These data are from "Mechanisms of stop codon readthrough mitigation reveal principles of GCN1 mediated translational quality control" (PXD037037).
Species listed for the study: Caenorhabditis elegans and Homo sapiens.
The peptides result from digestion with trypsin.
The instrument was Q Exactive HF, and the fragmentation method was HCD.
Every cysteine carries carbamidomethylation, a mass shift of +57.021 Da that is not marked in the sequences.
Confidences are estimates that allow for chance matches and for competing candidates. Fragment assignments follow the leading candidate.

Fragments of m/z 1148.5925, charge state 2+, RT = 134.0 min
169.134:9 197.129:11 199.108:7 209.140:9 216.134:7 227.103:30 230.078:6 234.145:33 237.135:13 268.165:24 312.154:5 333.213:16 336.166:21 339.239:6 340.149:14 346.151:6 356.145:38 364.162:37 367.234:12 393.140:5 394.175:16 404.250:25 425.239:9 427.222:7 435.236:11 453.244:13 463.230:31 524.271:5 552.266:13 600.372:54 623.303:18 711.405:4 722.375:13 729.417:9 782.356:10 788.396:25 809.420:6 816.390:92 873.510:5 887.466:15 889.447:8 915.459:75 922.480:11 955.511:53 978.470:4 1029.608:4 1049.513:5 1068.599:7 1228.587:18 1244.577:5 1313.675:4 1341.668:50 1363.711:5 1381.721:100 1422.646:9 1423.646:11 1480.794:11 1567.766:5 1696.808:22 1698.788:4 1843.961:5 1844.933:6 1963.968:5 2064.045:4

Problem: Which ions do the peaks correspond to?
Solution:
m/z 234.145: y(2)
m/z 333.213: y(3)
m/z 404.250: y(4)
m/z 600.372: y(6)
m/z 729.417: y(7)
m/z 955.511: y(9)
m/z 1068.599: y(10)
m/z 1381.721: y(13)
m/z 1480.794: y(14)
m/z 1843.961: y(17)
m/z 922.480: y(17)(2+)
m/z 340.149: b(3)
m/z 816.390: b(7)
m/z 915.459: b(8)
m/z 1228.587: b(11)
m/z 1341.668: b(12)
m/z 1567.766: b(14)
m/z 1696.808: b(15)
m/z 1963.968: b(18)
m/z 216.134: y(2)-H2O
m/z 711.405: y(7)-H2O
m/z 1363.711: y(13)-H2O
m/z 312.154: a(3)
m/z 788.396: a(7)
m/z 887.466: a(8)
m/z 1313.675: a(12)
m/z 169.134: VP-CO internal
m/z 197.129: VP internal
m/z 199.108: PE-CO internal
m/z 209.140: HV-CO internal
m/z 227.103: PE internal
m/z 237.135: HV internal
m/z 268.165: PVA internal
m/z 346.151: PEH-H2O internal
m/z 356.145: PEE internal
m/z 364.162: PEH internal
m/z 367.234: PVAV internal
m/z 427.222: PSEI internal
m/z 463.230: PEHV internal
m/z 524.271: PSEIP internal
m/z 552.266: PEEPV internal
m/z 623.303: PEEPVA internal

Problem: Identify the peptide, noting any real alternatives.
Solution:
* (pyro)-QEVLPEHVPSEIPEEPVAVSK (prob. 99%)